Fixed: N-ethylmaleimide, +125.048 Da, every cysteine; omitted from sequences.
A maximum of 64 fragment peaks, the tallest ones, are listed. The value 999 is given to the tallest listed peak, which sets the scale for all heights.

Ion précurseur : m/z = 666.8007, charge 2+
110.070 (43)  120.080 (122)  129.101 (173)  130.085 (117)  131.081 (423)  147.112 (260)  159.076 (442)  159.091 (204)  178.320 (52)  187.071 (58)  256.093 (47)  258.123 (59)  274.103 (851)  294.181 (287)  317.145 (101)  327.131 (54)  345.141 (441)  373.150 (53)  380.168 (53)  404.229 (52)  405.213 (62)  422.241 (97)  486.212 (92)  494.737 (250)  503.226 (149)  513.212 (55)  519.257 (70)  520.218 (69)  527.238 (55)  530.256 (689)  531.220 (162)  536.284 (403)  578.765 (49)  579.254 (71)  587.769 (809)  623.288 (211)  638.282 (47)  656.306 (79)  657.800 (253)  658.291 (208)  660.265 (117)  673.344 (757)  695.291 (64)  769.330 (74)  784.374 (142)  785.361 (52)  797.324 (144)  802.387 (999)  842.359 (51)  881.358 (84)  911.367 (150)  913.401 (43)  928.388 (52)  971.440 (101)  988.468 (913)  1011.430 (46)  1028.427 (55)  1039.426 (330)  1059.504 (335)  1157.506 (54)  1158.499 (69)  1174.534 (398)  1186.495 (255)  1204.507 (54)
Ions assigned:
147.112	y1
294.181	y2
422.241	y3
536.284	y4
673.344	y5
802.387	y6
988.468	y7
494.737	y7++
1059.504	y8
530.256	y8++
1174.534	y9
587.769	y9++
623.288	y10++
159.076	b2
274.103	b3
345.141	b4
531.220	b5
660.265	b6
797.324	b7
911.367	b8
1039.426	b9
520.218	b9++
1186.495	b10
129.101	y1-H2O
130.085	y1-NH3
404.229	y3-H2O
405.213	y3-NH3
519.257	y4-NH3
784.374	y6-H2O
785.361	y6-NH3
971.440	y7-NH3
1157.506	y9-NH3
578.765	y9-H2O++
579.254	y9-NH3++
256.093	b3-H2O
327.131	b4-H2O
513.212	b5-H2O
131.081	a2
317.145	a4
503.226	a5
769.330	a7
1011.430	a9
1158.499	a10
657.800	parent-H2O++
658.291	parent-NH3++
187.071	AD internal
258.123	AW internal
373.150	DAW internal
380.168	HNQ internal
527.238	HNQF internal
110.070	imm. H
120.080	imm. F
159.091	imm. W
Candidate: SADAWEHNQFK 99%
PTMs: none
Calculated monoisotopic mass: 1331.5895 Da
Error: -2.0 ppm
Order not fixed by the main ion series: none

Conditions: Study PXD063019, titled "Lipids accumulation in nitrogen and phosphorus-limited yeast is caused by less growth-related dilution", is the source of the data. The study's record names Yarrowia lipolytica and Rhodotorula toruloides. Experimental condition: strain: IFO0880; material: cells; method: label-free data-dependent acquisition, Orbitrap Fusion Lumos. Proteolysis was carried out with trypsin. Fragmentation: HCD.